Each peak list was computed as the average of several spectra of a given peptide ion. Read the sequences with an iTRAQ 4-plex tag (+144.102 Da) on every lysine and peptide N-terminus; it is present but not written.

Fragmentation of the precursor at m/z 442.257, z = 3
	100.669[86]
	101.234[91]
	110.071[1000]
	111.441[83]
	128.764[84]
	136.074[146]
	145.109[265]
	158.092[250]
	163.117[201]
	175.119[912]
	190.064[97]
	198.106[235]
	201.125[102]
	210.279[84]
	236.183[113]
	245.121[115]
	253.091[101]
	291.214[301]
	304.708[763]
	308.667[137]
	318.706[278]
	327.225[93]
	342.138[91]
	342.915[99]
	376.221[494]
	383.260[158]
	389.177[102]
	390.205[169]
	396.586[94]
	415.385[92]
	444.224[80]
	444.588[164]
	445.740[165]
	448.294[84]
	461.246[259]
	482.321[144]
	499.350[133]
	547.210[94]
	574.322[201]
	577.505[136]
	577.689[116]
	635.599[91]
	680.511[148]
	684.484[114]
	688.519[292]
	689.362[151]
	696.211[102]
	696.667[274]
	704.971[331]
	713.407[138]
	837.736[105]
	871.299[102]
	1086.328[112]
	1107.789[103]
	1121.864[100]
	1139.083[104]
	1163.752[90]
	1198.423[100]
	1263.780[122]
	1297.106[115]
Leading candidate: RVVHDLAQSR (confidence 99%)
Molecular formula: C53[13C]3H97N20[15N]O16; Monoisotopic mass: 1323.7493 Da; Protein: Protein TIC110, chloroplastic (TIC110, Q8LPR9); Location: 905-914
Peak labels: Imm-H at 110.071, y1 at 175.119, b5++ at 376.221, b4++ at 318.706, cleaved tag at 145.109, y4 at 461.246, y1-NH3 at 158.092, y5 at 574.322, y3 at 390.205, b2-NH3 at 383.260, y6 at 689.362, b3-NH3 at 482.321, b3 at 499.350, y2-NH3 at 245.121, y4-NH3 at 444.224

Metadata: Sample species: Arabidopsis thaliana. Note that fragmentation was by HCD.